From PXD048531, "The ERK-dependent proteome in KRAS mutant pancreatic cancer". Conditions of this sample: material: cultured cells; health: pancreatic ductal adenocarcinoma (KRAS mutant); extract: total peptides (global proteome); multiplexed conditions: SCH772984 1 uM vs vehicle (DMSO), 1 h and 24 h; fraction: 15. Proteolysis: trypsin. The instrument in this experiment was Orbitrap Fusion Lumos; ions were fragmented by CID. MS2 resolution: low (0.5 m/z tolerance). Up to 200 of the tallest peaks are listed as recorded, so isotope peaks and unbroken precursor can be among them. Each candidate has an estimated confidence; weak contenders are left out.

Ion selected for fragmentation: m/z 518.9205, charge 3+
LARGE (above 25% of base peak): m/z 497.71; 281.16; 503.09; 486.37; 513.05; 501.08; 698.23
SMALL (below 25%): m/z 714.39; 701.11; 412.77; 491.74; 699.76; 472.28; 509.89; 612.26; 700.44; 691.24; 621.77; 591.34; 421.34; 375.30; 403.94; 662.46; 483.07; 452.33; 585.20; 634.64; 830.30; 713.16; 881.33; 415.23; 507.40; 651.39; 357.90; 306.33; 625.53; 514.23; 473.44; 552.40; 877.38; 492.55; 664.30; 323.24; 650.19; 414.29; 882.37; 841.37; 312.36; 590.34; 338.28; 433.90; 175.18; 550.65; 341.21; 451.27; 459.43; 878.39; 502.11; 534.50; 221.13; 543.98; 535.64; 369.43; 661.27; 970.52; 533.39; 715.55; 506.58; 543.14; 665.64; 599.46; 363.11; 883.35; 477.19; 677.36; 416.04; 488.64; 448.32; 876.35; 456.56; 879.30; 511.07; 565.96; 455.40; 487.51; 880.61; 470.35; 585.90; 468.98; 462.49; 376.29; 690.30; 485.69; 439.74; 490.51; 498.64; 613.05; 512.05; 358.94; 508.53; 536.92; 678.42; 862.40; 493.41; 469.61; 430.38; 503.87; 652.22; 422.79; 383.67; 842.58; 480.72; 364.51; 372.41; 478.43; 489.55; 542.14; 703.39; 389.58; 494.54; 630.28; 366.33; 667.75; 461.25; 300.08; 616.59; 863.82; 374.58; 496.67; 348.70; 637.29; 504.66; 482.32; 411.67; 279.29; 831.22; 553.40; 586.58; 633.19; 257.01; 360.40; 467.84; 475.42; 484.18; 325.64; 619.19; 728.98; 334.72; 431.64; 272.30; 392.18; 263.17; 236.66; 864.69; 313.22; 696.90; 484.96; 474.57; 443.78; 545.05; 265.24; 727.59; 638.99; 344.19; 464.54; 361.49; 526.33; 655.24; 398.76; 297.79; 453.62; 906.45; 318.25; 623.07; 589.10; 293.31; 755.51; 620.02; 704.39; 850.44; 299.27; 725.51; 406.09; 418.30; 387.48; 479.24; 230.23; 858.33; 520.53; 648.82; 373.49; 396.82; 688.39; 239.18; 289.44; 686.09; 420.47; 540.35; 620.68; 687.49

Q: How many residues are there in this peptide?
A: Its length is 9 residues.

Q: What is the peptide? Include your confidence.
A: (+304.21)-M(+15.99)FDQQIC(+57.02)HR (99%)

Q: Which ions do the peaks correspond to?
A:
281.16,y6+++
513.05,parent-H2O+++
714.39,b3
412.77,b4-H2O++ or y6-NH3++
472.28,y3
691.24,b8++
421.34,y6++
452.33,b1
585.20,y4
473.44,y3 isotope
841.37,y6
312.36,y2
175.18,y1
970.52,b5
715.55,b3 isotope
599.46,b2

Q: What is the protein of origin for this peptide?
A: A-kinase anchor protein 13 (AKAP13, Q12802), residues 1660 to 1668.